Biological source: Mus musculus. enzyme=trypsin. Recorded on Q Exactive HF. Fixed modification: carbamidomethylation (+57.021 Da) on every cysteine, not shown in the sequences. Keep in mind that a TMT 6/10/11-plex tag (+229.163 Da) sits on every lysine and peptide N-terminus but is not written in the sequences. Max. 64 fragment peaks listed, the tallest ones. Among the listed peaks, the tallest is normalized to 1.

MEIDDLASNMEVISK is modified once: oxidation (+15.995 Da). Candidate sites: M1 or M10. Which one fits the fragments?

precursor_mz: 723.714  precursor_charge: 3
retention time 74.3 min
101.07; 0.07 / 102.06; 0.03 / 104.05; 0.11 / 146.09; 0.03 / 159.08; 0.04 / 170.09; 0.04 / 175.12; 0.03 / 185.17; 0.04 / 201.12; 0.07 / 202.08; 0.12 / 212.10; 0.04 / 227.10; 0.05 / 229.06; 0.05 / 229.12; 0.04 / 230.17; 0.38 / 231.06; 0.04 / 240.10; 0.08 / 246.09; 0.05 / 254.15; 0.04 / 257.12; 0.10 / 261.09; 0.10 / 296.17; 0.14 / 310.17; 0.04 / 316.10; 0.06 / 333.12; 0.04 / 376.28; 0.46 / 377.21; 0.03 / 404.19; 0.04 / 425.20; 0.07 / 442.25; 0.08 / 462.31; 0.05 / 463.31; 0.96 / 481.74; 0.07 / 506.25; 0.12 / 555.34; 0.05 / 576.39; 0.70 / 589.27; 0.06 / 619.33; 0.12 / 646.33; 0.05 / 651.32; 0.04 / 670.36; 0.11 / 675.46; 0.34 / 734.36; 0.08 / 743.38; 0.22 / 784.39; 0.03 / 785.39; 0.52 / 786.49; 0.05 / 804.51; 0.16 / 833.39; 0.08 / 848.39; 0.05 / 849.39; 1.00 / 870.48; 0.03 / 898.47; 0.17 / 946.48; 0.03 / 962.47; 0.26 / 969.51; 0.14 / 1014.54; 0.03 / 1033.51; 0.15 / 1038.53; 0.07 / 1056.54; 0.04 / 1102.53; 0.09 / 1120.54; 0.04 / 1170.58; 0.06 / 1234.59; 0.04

M1, not M10, is consistent with b5+ at 849.39, b6+ at 962.47 and b7+ at 1033.51. The answer is M1, corresponding to M[Oxidation]EIDDLASNMEVISK.

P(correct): 0.99
Fragment annotation: 102.06 [immonium E]; 104.05 [immonium M]; 159.08 [internal AS]; 201.12 [internal IS]; 202.08 [internal SN]; 229.12 [internal ID]; 230.17 [cleaved tag]; 231.06 [internal DD]; 246.09 [internal NM]; 261.09 [internal ME]; 333.12 [internal SNM]; 376.28 [y1+]; 377.21 [b1+]; 442.25 [b2-CH4SO+]; 463.31 [y2+]; 506.25 [b2+]; 555.34 [b3-CH4SO+]; 576.39 [y3+]; 619.33 [b3+]; 670.36 [b4-CH4SO+]; 675.46 [y4+]; 734.36 [b4+]; 785.39 [b5-CH4SO+]; 786.49 [y5-H2O+]; 804.51 [y5+]; 849.39 [b5+]; 898.47 [b6-CH4SO+]; 962.47 [b6+]; 969.51 [b7-CH4SO+]; 1033.51 [b7+]; 1056.54 [b8-CH4SO+]; 1102.53 [b8-H2O+]; 1120.54 [b8+]; 1170.58 [b9-CH4SO+]; 1234.59 [b9+]